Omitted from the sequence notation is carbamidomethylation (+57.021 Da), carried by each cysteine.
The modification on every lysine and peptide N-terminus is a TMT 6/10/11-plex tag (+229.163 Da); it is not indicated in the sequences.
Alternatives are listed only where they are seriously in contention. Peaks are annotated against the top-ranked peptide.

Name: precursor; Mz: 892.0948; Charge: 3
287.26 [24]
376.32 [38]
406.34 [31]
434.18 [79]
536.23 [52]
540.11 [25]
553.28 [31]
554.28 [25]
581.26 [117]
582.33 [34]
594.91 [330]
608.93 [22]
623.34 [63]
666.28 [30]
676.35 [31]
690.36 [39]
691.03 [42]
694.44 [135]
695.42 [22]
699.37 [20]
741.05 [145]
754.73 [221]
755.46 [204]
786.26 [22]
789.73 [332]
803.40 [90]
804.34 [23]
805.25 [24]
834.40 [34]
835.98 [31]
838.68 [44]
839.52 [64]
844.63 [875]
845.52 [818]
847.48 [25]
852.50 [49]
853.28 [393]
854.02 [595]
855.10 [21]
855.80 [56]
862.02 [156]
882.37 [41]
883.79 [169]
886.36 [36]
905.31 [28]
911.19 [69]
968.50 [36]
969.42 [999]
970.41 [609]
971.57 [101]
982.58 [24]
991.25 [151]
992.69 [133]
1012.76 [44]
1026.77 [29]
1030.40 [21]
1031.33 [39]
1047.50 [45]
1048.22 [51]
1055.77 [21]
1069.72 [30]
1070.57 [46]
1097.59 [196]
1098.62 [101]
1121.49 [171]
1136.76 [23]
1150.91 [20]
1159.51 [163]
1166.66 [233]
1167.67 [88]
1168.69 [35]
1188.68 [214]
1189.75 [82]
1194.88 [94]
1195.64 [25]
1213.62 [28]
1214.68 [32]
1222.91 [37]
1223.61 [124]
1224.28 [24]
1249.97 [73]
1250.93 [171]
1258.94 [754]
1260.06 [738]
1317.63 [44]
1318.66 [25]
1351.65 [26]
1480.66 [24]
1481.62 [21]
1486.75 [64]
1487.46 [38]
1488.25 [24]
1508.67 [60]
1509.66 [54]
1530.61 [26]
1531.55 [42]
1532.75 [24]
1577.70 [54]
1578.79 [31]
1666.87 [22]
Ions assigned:
b1: 287.26
y1: 376.32
a2: 406.34
b2: 434.18
y2: 536.23
a3: 553.28
b3: 581.26
b3 13C: 582.33
y3: 623.34
b4: 694.44
b4 13C: 695.42
y10^2+: 741.05
b10^2+: 754.73
y11^2+: 789.73
b11^2+: 803.40
y12^2+ or b12^2+: 853.28
y13^2+: 911.19
b6: 969.42
y14^2+: 991.25
y15^2+: 1047.50
y7: 1069.72
b7: 1097.59
b7 13C: 1098.62
y16^2+: 1121.49
y8: 1166.66
y8 13C: 1167.67
y17^2+: 1194.88
y9: 1317.63
y9 13C: 1318.66
y10: 1480.66
y10 13C: 1481.62
b10: 1508.67
b10 13C: 1509.66
y11: 1577.70
y11 13C: 1578.79
Plausible peptides:
  GFFICDQPYEPVSPYSCK plus a sodium ion in place of a proton (+21.982 Da), site not determined - high, 90%
Taxon: Homo sapiens

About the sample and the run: Species sampled: Homo sapiens. Cleavage enzyme: trypsin. Instrument = Orbitrap Fusion; fragmentation = CID. Fragment masses are of low resolution, good to about 0.5 m/z.